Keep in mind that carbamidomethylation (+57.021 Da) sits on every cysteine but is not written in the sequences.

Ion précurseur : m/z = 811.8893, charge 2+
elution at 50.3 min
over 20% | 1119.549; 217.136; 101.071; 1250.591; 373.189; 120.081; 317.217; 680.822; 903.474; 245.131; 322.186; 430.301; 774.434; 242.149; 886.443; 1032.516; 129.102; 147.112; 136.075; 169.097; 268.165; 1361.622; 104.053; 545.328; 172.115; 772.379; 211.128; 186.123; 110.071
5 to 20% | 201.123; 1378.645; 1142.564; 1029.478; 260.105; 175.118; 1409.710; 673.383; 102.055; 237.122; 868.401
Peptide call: MLQMSEETQDIGIK, 0.99
Modifications: none
Elemental formula: C67H115N17O25S2
Theoretical neutral mass: 1621.7691 Da
Error: -3.1 ppm
Protein match: Synaptosomal-associated protein (LOC116295592, A0A6P8I3A1)
Protein positions: 32-45
Neutral mass: 1621.764 Da
Stretches of unproven order: M1-L2, G12-I13
Fragment annotation: 101.071 (immonium Q); 102.055 (immonium E); 104.053 (immonium M); 129.102 (y1-H2O); 147.112 (y1); 217.136 (a2); 242.149 (internal-LQ); 245.131 (b2); 260.105 (internal-QM); 317.217 (y3); 373.189 (b3); 430.301 (y4); 545.328 (y5); 673.383 (y6); 680.822 (y12-H2O^2+); 774.434 (y7); 886.443 (y8-NH3); 903.474 (y8); 1032.516 (y9); 1119.549 (y10); 1250.591 (y11); 1361.622 (y12-NH3); 1378.645 (y12)

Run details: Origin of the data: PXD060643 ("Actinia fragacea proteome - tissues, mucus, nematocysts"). The origin of the sample is Actinia fragacea. Sample details: material: nematocysts; extract: SDT buffer protein extract, trypsin digest. Protein digestion was performed with trypsin. The data come from Q Exactive HF.